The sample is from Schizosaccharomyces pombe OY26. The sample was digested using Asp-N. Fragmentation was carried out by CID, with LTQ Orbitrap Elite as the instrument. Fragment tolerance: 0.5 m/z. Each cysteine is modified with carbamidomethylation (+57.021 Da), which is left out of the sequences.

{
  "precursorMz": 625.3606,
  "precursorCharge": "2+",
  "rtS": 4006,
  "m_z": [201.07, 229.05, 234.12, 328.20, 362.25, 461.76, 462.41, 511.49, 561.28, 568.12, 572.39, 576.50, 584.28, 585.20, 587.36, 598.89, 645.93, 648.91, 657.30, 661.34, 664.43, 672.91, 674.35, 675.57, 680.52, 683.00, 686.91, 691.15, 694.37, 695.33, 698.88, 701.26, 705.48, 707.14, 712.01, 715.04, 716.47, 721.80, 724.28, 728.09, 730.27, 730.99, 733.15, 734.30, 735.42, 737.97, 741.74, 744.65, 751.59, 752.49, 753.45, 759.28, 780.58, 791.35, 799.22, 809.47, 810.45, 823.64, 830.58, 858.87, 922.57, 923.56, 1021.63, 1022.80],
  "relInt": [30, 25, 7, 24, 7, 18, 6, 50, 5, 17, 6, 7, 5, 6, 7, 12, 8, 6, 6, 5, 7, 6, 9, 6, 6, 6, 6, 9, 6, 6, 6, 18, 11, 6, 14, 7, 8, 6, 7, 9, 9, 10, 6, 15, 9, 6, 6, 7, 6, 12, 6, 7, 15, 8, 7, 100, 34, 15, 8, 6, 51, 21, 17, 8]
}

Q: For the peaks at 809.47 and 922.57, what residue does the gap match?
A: A residue mass of 113.08, that of leucine or isoleucine (L/I), matches the observed gap of 113.10.

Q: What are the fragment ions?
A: 234.12 [y_2 +SK], 362.25 [y_3 +K], 752.49 [y_6 +QYV], 809.47 [y_7 +G], 922.57 [y_8 +L], 461.76 [y_8^2], 1021.63 [y_9 +V], 511.49 [y_9^2], 568.12 [y_10^2 +I], 229.05 [b_2 +DI], 328.20 [b_3 +V], 201.07 [a_2], 753.45 [y_6 iso1], 810.45 [y_7 iso1], 923.56 [y_8 iso1], 1022.80 [y_9 iso1]

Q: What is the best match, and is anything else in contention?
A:
  DIVLGQYVKSK | confident, 99%